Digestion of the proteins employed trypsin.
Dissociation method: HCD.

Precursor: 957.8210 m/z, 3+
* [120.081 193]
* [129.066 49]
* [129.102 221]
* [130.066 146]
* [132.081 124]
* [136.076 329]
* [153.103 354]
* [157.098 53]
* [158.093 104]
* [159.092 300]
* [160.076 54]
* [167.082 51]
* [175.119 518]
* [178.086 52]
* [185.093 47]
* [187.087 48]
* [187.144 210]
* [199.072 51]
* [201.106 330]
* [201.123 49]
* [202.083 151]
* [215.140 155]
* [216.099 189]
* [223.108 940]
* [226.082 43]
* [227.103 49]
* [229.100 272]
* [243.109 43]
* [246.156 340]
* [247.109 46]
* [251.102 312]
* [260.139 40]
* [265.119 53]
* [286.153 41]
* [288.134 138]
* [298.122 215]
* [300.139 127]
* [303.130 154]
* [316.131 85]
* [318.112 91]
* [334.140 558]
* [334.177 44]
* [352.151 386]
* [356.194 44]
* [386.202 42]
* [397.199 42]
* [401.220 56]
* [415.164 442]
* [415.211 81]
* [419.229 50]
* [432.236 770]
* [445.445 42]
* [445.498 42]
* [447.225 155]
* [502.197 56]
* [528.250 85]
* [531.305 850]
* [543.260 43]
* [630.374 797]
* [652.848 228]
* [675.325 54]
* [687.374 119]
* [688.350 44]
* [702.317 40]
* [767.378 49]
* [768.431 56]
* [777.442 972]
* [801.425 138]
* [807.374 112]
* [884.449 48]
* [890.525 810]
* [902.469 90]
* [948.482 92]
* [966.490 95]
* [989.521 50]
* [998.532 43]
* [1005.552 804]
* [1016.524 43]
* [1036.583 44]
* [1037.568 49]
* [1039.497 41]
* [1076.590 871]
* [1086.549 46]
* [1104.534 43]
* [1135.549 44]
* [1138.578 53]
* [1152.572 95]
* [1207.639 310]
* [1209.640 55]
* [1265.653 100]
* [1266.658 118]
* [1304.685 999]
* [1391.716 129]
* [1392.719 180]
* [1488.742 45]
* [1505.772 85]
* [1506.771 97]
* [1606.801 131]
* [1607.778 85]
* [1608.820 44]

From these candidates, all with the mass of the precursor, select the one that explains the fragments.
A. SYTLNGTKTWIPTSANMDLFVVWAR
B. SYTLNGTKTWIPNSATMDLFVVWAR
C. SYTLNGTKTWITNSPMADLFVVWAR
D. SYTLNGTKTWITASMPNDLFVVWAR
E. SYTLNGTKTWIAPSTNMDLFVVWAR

C

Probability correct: 99%
Fragment ions:
120.081 imm F
136.076 imm Y
157.098 internal SP-28
158.093 y1-17
159.092 imm W
167.082 internal SP-18
175.119 y1
185.093 internal SP
187.144 internal TL-28
201.106 internal PM-28
202.083 internal NS
215.140 internal TL
216.099 internal TN
223.108 a2
229.100 internal PM
246.156 y2
247.109 internal YT-18
251.102 b2
260.139 internal TW-28
265.119 internal YT
286.153 internal VW
288.134 internal TW
298.122 internal SPM-18
300.139 internal PMA
303.130 internal TNS
316.131 internal SPM
318.112 internal MAD
334.140 b3-18
352.151 b3
386.202 internal TLNG
401.220 internal TWI
415.164 internal PMAD
415.211 y3-17
432.236 y3
447.225 b4-18
528.250 internal PMADL
531.305 y4
630.374 y5
652.848 y11^2+
777.442 y6
890.525 y7
948.482 b9-18
966.490 b9
1005.552 y8
1039.497 b19-17^2+
1076.590 y9
1135.549 b10-17
1138.578 y20-17^2+
1152.572 b10
1207.639 y10
1265.653 b11
1266.658 b11 isotope
1304.685 y11
1391.716 y12
1392.719 y24^2+
1488.742 y13-17
1505.772 y13
1506.771 y13 isotope
1606.801 y14